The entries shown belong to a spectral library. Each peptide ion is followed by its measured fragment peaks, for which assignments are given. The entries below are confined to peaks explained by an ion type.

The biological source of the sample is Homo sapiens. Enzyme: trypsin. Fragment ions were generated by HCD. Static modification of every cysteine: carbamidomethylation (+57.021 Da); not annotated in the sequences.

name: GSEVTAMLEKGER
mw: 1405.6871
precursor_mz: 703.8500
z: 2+
m/z (Th),abundance,Ion
102.055,626,E immonium
112.087,125,R-NH3 immonium
117.066,126,a2
127.050,643,b2-H2O
145.060,388,b2
175.119,661,y1
256.092,900,b3-H2O
274.102,565,b3
361.181,128,y3
373.171,169,b4
489.276,469,y4
552.275,102,b11++
618.317,150,y5
731.400,458,y6
862.442,472,y7
933.474,510,y8
1034.521,1000,y9
1133.586,189,y10
Probability correct: 99%

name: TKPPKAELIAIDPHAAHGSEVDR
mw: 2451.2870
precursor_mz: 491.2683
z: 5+
m/z (Th),abundance,Ion
110.073,344,H immonium
157.135,169,internal-IA-CO
175.121,404,y1
185.130,177,internal-IA
195.110,98,y3++
207.126,80,internal-PH-CO
209.105,242,internal-HA
212.141,147,b2-H2O
229.120,90,internal-ID
230.152,214,b2
235.121,590,internal-PH
280.143,90,internal-HAA
300.157,84,internal-AID
323.212,137,internal-KPP
360.176,201,y10+++
377.196,88,internal-PHAA
389.218,210,y3
392.527,841,y11+++
400.191,290,y7++
471.228,299,y9++
518.262,137,y4
523.293,88,internal-PPKAE
539.760,500,y10++
579.284,135,y11-H2O++
588.287,1000,y11++
605.295,164,y5
636.377,321,internal-PPKAEL
662.315,577,y6
702.346,110,y13++
737.863,170,y14++
799.382,187,y7
870.416,299,y8
941.455,298,y9
Probability correct: 99%

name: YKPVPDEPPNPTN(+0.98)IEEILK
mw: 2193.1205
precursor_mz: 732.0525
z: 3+
m/z (Th),abundance,Ion
129.103,1000,y1-H2O
130.087,62,y1-NH3
136.076,158,Y immonium
147.114,158,y1
169.134,234,internal-PV-CO
171.114,65,internal-PT-CO
197.130,180,internal-PV
199.109,82,internal-PT
199.182,157,internal-IL-CO
212.105,142,internal-PN
213.089,199,internal-PD
227.104,82,internal-EP
227.177,81,internal-IL
260.198,104,y2
275.141,126,b2-NH3
292.167,697,b2
309.158,335,internal-PPN
314.136,100,internal-PTN(+0.98)
325.225,252,internal-KPV
342.132,458,internal-PDE
409.212,107,internal-PVPD
439.186,231,internal-PDEP
471.264,378,b4-NH3
488.291,248,b4
502.328,106,y4
529.296,207,y9++
538.252,291,internal-PVPDE
631.368,193,y5
650.284,269,internal-PDEPPN
683.373,277,y12++
700.371,103,b6
744.458,187,y6
811.407,74,b7-H2O
812.391,81,b7-NH3
829.415,557,b7
853.936,161,y15++
859.482,553,y7
926.466,88,b8
960.532,207,y8
1039.577,173,y9-H2O
1040.566,104,y9-NH3
1057.584,987,y9
1137.566,546,b10
1171.629,98,y10
1268.674,189,y11
Probability correct: 99%

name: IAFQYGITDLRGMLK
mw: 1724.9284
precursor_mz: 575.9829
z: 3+
m/z (Th),abundance,Ion
101.071,272,Q immonium
120.081,1000,F immonium
129.103,116,y1-H2O
130.087,183,y1-NH3
136.076,102,Y immonium
147.112,218,y1
157.133,525,a2
185.128,498,b2
191.117,201,internal-AF-CO
219.114,112,internal-AF
221.092,49,internal-YG
248.139,52,internal-FQ-CO
260.199,104,y2
276.134,458,internal-FQ
332.198,88,b3
347.173,196,internal-AFQ
359.228,98,y6++
467.269,96,y8++
523.814,82,y9++
552.314,273,y10++
633.847,684,y11++
688.869,230,y12-H2O++
689.366,529,y12-NH3++
697.882,159,y12++
717.451,144,y6
771.413,414,y13++
806.937,153,y14++
807.437,166,y14++ isotope
832.480,130,y7
933.518,464,y8
1103.623,443,y10
1266.689,446,y11
Probability correct: 99%

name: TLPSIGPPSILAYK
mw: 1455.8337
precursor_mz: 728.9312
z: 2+
m/z (Th),abundance,Ion
127.088,20,internal-GP-CO
129.104,37,y1-H2O
130.088,31,y1-NH3
136.077,41,Y immonium
147.114,50,y1
155.083,34,internal-GP
157.099,226,internal-PS-CO
167.083,357,internal-PS-H2O
173.130,52,internal-SI-CO
185.094,445,internal-PS
187.146,384,a2
201.125,18,internal-SI
215.141,85,b2
280.168,354,internal-LPS-H2O
298.178,99,internal-LPS
310.179,80,y2
355.200,145,internal-PSIG
363.207,20,y3-H2O
381.216,143,y3
395.232,52,internal-PPSI
444.768,248,y8++
476.292,18,y4-H2O
494.304,139,y4
508.318,56,internal-PPSIL
579.355,59,internal-PPSILA
607.385,35,y5
621.864,245,y12++
694.421,44,y6
791.475,149,y7
870.514,39,y8-H2O
888.528,774,y8
945.550,1000,y9
1058.633,330,y10
1127.659,17,y11-H2O
1145.668,181,y11
1242.727,82,y12
Probability correct: 99%